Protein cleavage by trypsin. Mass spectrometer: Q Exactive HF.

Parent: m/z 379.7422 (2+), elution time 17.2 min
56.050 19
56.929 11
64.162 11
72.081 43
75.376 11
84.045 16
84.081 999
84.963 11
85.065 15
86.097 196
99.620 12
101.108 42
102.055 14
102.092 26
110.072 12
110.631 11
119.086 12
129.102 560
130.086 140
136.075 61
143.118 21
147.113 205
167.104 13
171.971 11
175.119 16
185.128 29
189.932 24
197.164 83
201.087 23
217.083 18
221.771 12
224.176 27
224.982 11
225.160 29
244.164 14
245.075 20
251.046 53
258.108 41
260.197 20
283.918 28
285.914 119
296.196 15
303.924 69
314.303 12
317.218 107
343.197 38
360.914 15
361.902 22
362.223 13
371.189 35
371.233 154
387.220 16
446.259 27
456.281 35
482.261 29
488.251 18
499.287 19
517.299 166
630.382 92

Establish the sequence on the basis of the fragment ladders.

Converting the precursor at m/z 379.7422 (2+) to neutral mass gives 757.470 Da.

y ladder as read from the C-terminus, with water plus a proton (19.018) as the base:
y1 147.113: +128.095 = K
y2 260.197: +113.084 = L/I
y3 317.218: +57.021 = G
y4 446.259: +129.041 = E
y5 517.299: +71.040 = A
y6 630.382: +113.083 = L/I
From the last y ion to the whole peptide (MH+): 128.10 = K

The matching peptide is KLAEGIK; 757.470 Da is its calculated mass. The mass differences alone cannot distinguish L from I.

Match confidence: almost certain, 99%
Interpreted peaks:
147.113	y1
260.197	y2
317.218	y3
446.259	y4
517.299	y5
630.382	y6
499.287	b5
129.102	y1-H2O
130.086	y1-NH3
224.176	b2-H2O
225.160	b2-NH3
296.196	b3-NH3
482.261	b5-NH3
101.108	a1
371.233	precursor-NH3 2+
258.108	internal-AEG
371.189	internal-LAEG
84.045	imm(E-H2O)
84.081	imm(K-NH3)
86.097	imm(L/I)
102.055	imm(E)